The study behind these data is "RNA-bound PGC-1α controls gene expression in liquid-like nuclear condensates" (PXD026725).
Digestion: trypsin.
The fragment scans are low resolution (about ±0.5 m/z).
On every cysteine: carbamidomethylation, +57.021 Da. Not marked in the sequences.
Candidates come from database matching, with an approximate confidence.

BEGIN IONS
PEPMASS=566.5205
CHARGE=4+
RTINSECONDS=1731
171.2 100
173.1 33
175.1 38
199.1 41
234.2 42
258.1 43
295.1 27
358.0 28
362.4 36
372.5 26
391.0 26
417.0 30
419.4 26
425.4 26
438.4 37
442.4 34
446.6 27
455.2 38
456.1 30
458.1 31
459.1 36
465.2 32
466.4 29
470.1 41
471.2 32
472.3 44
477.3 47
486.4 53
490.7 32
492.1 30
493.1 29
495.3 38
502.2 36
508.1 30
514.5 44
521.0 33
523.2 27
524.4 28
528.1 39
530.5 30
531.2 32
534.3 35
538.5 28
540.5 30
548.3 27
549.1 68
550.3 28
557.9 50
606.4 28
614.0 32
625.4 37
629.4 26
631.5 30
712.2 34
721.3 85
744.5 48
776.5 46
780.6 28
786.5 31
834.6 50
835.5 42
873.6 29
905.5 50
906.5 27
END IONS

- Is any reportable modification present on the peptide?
  Yes, the peptide has oxidation on M12.

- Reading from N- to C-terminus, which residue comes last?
  Lysine, symbol K.

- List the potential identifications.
  VVKQPCPSDGDM[Oxidation]VIDEDKSK
ID confidence: 99%
Alternative assignments: none

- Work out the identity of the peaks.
  234.2 is y2; 362.4 is y3; 477.3 is y4; 606.4 is y5; 721.3 is y6; 834.6 is y7; 776.5 is y14++; 199.1 is b2; 455.2 is b4; 171.2 is a2; 524.4 is a5

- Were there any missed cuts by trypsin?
  Cleavage was missed after K3 and K18, for a total of 2.

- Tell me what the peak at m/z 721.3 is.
  That peak, m/z 721.3, is y6: the last 6 residues (DEDKSK), charge 1+.

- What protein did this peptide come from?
  PC4 and SFRS1-interacting protein (Psip1, Q99JF8), residues 198 to 217.

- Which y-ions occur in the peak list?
  y2, y3, y4, y5, y6, y7 and y14.